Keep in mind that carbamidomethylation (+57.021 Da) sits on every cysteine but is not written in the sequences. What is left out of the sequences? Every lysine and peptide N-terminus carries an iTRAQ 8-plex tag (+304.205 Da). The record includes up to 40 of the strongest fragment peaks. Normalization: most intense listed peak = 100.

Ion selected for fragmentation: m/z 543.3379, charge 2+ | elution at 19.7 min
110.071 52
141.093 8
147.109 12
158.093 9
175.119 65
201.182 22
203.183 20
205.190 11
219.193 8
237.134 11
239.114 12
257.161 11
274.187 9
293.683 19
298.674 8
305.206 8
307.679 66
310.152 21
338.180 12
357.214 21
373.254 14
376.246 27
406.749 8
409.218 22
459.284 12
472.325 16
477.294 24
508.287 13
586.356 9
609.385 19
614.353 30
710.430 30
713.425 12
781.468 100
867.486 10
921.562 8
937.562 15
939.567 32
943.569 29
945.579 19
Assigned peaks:
175.119	y1
274.187	y2
373.254	y3
472.325	y4
609.385	y5
710.430	y6
376.246	b1
477.294	b2
614.353	b3
713.425	b4
357.214	b4^2+
406.749	b5^2+
158.093	y1-17
257.161	y2-17
459.284	b2-18
586.356	a3
237.134	HV internal
239.114	TH internal
338.180	THV internal
110.071	imm. H
Candidates, best first: {"ATHVVVR": "almost certain, 99%"}
Modifications: only the fixed ones
Molecular formula: C41[13C]7H84N15[15N]O12
Precursor mass error: -4.4 ppm
Bond coverage: 6 of 6
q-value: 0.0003
Precursor neutral mass: 1084.661 Da
Residues the ladder does not order: none

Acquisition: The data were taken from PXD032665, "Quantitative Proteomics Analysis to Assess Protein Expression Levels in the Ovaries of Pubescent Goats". The sample was obtained from Capra hircus. Sample details: strain: Anhui white goat; material: ovary; itraq mix: prepubertal and pubertal ovaries. Digestion protease: trypsin. Note that the instrument was Q Exactive HF.